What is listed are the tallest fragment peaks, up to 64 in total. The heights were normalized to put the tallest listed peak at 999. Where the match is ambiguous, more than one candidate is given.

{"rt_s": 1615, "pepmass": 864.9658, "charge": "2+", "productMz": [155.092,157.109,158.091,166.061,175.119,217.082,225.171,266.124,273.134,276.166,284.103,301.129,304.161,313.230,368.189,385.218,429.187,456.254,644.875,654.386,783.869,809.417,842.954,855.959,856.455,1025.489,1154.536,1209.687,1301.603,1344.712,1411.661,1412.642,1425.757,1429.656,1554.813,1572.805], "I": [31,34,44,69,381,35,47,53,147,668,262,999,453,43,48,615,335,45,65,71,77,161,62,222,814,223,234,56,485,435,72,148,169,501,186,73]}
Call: RLDAVVNQVTISEER
Confidence: almost certain, 99%
Molecular formula: C72H125N23O26
Precursor error: +0.3 ppm
Bonds covered: 7 of 14
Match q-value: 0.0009
Peak assignments: [(157.109, "y1-H2O"), (158.091, "y1-NH3"), (175.119, "y1"), (217.082, "int(SE)"), (304.161, "y2"), (368.189, "b3-NH3"), (385.218, "b3"), (456.254, "b4"), (654.386, "b6"), (855.959, "prec-H2O(2+)"), (856.455, "prec-NH3(2+)"), (1209.687, "b11"), (1344.712, "y12"), (1425.757, "b13"), (1554.813, "b14"), (1572.805, "y14")]

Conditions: Digestion protease: trypsin. For these measurements the instrument was Q Exactive.